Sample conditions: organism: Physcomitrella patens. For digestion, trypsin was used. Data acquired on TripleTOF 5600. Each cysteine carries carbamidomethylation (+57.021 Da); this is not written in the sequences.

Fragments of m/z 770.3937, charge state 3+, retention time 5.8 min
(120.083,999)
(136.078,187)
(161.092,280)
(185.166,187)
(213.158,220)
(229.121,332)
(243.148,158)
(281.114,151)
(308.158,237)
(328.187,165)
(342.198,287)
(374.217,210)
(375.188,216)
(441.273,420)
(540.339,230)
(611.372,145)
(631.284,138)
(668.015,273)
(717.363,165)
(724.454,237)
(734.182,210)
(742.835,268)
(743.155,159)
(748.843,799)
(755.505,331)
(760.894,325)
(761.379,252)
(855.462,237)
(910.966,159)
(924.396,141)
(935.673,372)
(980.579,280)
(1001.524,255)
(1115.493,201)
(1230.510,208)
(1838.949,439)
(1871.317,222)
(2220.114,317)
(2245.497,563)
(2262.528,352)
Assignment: LVEVVAIANAVSGNKDEEYFAA, 99%
Elemental formula: C103H161N25O35
Calculated mass: 2308.1587 Da
Precursor error: +0.3 ppm
Intensity explained: 56%
Bond coverage: 13 of 21
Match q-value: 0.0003
Observed mass: 2308.159 Da
Peptide ends: one end was not made by the enzyme
Stretches of unproven order: L1-V2, A8-A10, S12-E17
What each peak is:
m/z 120.083: immonium F
m/z 748.843: y14-H2O++
m/z 1838.949: b18
m/z 441.273: b4
m/z 2220.114: b21
m/z 342.198: b3
m/z 161.092: y2
m/z 980.579: b10
m/z 1001.524: b19++
m/z 308.158: y3
m/z 724.454: b7
m/z 855.462: b17++
m/z 540.339: b5
m/z 213.158: b2
m/z 1230.510: y11
m/z 136.078: immonium Y
m/z 185.166: a2
m/z 328.187: int VEV
m/z 910.966: b18-H2O++
m/z 611.372: b6